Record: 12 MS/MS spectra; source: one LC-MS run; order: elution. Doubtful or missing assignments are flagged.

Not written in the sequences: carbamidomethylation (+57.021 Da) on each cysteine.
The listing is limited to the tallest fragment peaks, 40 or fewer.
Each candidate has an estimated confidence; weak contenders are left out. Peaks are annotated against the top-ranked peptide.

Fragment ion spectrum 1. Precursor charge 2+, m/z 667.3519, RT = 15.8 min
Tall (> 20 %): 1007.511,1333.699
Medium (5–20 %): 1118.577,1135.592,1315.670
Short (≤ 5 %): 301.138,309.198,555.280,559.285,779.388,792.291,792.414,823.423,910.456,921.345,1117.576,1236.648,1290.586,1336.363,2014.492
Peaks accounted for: 823.423 is y7 | 910.456 is y8 | 1007.511 is y9 | 1135.592 is y10 | 1236.648 is y11 | 1118.577 is y10-17 | 779.388 is b8-17 | 1333.699 is p
Peptide candidates: {"PTKPSGLDLYSR": 0.90}

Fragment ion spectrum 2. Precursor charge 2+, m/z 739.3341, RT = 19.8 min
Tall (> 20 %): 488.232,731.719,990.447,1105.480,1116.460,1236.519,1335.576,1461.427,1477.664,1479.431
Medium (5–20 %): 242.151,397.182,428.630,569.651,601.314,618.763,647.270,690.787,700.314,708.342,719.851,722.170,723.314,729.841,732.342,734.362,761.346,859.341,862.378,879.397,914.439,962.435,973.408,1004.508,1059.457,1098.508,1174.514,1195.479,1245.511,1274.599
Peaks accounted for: 488.232 is y4 | 601.314 is y5 | 761.346 is y6 | 1105.480 is y9 | 1236.519 is y10 | 618.763 is y10^2 | 1335.576 is y11 | 242.151 is b3 | 990.447 is b9 | 859.341 is b8-18 | 973.408 is b9-17 | 962.435 is a9 | 1477.664 is p
Peptide candidates: {"AAVMN[Deamidated]QTCLPDEK": 0.98}

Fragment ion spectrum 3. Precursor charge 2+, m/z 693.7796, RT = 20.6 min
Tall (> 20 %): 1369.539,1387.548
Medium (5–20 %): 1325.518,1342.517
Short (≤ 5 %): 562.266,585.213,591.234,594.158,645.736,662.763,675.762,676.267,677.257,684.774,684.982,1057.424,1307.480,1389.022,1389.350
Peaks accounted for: 562.266 is y5 | 1057.424 is y9 | 684.774 is p-18^2
Peptide candidates: {"EAEVETLQAGMR + an iron(III) ion in place of three protons (+52.911 Da) (site open)": 0.40}

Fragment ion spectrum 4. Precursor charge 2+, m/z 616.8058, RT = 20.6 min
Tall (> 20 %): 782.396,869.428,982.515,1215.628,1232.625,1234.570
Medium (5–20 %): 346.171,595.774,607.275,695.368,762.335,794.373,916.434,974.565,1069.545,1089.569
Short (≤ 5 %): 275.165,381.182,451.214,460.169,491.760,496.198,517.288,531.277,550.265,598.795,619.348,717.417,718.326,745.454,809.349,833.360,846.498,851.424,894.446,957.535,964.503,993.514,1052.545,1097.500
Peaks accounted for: 275.165 is y2 | 695.368 is y6 | 782.396 is y7 | 869.428 is y8 | 982.515 is y9 | 491.760 is y9^2 | 1069.545 is y10 | 451.214 is b4 | 851.424 is y8-18 | 964.503 is y9-18 | 346.171 is b3-18 | 607.275 is b6-18
Peptide candidates: {"YSISSSSFVQK": 0.99}

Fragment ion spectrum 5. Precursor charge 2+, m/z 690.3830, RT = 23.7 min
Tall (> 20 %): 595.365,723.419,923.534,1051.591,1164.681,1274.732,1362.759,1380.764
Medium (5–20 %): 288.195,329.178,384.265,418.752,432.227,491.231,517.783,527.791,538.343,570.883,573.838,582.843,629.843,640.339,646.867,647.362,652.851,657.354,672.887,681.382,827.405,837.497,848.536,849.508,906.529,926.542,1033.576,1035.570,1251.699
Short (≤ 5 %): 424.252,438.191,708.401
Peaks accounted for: 288.195 is y2 | 538.343 is y4 | 595.365 is y5 | 723.419 is y6 | 418.752 is y7^2 | 923.534 is y8 | 1051.591 is y9 | 1164.681 is y10 | 582.843 is y10^2 | 646.867 is y11^2 | 329.178 is b3 | 657.354 is b6 | 1033.576 is y9-18 | 517.783 is y9-17^2 | 573.838 is y10-18^2 | 1274.732 is y11-18 | 640.339 is b6-17 | 681.382 is p-18^2
Peptide candidates: {"SQLQSLQGLHLR": 0.99}

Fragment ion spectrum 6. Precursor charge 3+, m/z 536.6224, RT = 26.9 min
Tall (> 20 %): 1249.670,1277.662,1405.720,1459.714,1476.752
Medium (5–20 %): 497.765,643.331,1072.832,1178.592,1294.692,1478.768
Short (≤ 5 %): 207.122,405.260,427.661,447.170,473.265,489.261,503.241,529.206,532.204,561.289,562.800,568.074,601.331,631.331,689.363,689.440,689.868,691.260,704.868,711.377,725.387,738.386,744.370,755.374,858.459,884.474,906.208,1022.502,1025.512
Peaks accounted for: none
Peptide candidates: no confident match

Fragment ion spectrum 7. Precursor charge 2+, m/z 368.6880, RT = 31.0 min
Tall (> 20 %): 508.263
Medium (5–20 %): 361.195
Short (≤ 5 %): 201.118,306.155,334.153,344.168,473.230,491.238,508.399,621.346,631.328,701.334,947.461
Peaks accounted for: 508.263 is y5 | 621.346 is y6 | 631.328 is b6
Peptide candidates: {"DLTSLTS": 0.95}

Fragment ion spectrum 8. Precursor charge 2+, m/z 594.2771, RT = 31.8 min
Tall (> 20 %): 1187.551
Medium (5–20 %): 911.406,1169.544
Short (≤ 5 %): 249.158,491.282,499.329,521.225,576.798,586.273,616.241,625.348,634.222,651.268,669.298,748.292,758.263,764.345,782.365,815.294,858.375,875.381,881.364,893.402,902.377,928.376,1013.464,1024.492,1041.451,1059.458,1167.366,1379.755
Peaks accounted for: 911.406 is y8 | 1024.492 is y9 | 758.263 is b6 | 815.294 is b7 | 928.376 is b8 | 1041.451 is b9 | 893.402 is y8-18 | 249.158 is a2 | 1013.464 is a9
Peptide candidates: {"YIELGEGLIK and an iron(III) ion in place of three protons (+52.911 Da), position not fixed by the fragments": 0.40}

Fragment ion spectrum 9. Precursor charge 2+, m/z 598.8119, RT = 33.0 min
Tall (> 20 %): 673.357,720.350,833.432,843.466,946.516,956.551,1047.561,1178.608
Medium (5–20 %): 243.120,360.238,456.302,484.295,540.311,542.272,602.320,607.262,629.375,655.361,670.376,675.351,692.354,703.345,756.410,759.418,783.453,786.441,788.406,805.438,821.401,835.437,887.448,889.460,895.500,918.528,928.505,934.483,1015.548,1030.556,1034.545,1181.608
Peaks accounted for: 607.262 is b5 | 720.350 is b6 | 833.432 is b7 | 946.516 is b8 | 1047.561 is b9 | 887.448 is y8-18 | 1015.548 is y9-18 | 928.505 is b8-18 | 692.354 is a6 | 805.438 is a7
Peptide candidates: {"YKEEGLLLTM": 0.99}

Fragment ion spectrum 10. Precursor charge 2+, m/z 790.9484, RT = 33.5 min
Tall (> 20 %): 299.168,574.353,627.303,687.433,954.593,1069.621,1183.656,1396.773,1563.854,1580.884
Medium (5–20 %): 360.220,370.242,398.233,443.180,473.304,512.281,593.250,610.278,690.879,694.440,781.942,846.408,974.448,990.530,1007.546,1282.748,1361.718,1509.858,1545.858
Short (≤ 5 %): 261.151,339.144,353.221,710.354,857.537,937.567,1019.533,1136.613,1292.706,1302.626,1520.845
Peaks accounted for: 261.151 is y2 | 360.220 is y3 | 473.304 is y4 | 574.353 is y5 | 687.433 is y6 | 857.537 is y8 | 954.593 is y9 | 1069.621 is y10 | 1183.656 is y11 | 1282.748 is y12 | 1396.773 is y13 | 1509.858 is y14 | 299.168 is b3 | 398.233 is b4 | 512.281 is b5 | 627.303 is b6 | 1007.546 is b10 | 937.567 is y9-17 | 610.278 is b6-17 | 990.530 is b10-17 | 370.242 is a4 | 781.942 is p-18^2 | 1580.884 is p
Peptide candidates: {"AINVNDPGLITLVNK": 0.99}

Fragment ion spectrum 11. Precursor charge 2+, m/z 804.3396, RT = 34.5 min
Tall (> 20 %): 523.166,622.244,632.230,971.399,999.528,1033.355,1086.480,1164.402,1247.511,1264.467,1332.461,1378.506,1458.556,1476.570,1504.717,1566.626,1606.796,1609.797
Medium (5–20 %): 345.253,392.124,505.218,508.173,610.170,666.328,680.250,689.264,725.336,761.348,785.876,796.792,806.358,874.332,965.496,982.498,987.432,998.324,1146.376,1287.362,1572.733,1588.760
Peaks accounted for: 1033.355 is b9 | 1164.402 is b10 | 1476.570 is b13 | 1146.376 is b10-18 | 1458.556 is b13-18
Peptide candidates: {"QEEGEDEDTMVNVL": 0.60}

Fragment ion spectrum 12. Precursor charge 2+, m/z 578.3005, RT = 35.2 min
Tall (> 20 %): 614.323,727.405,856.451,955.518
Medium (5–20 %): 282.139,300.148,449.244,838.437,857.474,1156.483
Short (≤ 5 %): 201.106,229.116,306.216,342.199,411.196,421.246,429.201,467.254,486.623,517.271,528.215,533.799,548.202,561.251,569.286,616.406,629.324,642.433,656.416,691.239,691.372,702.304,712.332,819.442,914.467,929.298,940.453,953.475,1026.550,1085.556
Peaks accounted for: 517.271 is y4 | 614.323 is y5 | 727.405 is y6 | 856.451 is y7 | 955.518 is y8 | 1026.550 is y9 | 838.437 is y7-18 | 282.139 is b3-18 | 229.116 is int. VE | 342.199 is int. VEL | 449.244 is int. PLTH
Peptide candidates: {"EAVELPLTHF": 0.99}

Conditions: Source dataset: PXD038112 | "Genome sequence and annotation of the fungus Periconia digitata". Sample organism: Periconia digitata. Sample details: strain: Y3 (CNCM I-4278); material: mycelium. The digestion used trypsin. The data come from timsTOF Pro.